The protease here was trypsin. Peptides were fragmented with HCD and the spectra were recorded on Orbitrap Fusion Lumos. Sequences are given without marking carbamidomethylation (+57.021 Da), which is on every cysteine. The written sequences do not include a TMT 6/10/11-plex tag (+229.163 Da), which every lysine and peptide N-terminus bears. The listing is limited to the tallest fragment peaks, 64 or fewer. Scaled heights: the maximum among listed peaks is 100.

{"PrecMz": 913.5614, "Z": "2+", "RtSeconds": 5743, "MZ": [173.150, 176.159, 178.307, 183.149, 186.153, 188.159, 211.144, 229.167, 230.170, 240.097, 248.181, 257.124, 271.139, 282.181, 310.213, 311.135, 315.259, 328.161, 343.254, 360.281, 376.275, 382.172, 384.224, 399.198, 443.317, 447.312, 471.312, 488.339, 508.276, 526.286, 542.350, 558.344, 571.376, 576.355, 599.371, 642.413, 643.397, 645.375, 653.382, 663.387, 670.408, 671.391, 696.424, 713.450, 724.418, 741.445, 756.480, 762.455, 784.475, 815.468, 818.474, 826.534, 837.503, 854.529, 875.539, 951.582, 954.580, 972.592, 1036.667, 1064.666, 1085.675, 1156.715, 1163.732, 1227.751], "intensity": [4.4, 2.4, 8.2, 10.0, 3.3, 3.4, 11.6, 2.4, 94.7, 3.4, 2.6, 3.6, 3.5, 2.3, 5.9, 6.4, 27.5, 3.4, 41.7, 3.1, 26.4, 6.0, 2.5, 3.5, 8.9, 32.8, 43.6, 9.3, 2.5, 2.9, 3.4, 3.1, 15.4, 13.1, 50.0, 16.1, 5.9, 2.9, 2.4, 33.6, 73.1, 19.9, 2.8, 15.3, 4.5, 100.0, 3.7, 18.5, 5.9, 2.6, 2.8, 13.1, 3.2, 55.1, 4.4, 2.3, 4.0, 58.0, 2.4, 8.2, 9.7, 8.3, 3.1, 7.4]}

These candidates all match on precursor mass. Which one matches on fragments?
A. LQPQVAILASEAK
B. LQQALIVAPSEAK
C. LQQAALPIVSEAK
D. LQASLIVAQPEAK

Best fit: C

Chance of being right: 0.99
Annotated peaks:
183.149: internal-LP-CO
211.144: internal-LP
230.170: intact tag
257.124: internal-QQ
271.139: internal-QAA
282.181: internal-ALP
310.213: internal-PIV
315.259: a1
328.161: internal-QQA
343.254: b1
376.275: y1
384.224: internal-QAAL
399.198: internal-QQAA
443.317: a2
447.312: y2
471.312: b2
526.286: internal-PIVSE
558.344: y3-H2O
571.376: a3
576.355: y3
599.371: b3
642.413: a4
645.375: y4-H2O
653.382: b4-NH3
663.387: y4
670.408: b4
713.450: a5
724.418: b5-NH3
741.445: b5
762.455: y5
826.534: a6
837.503: b6-NH3
854.529: b6
875.539: y6
951.582: b7
954.580: y7-H2O
972.592: y7
1036.667: a8
1064.666: b8
1085.675: y8
1156.715: y9
1163.732: b9
1227.751: y10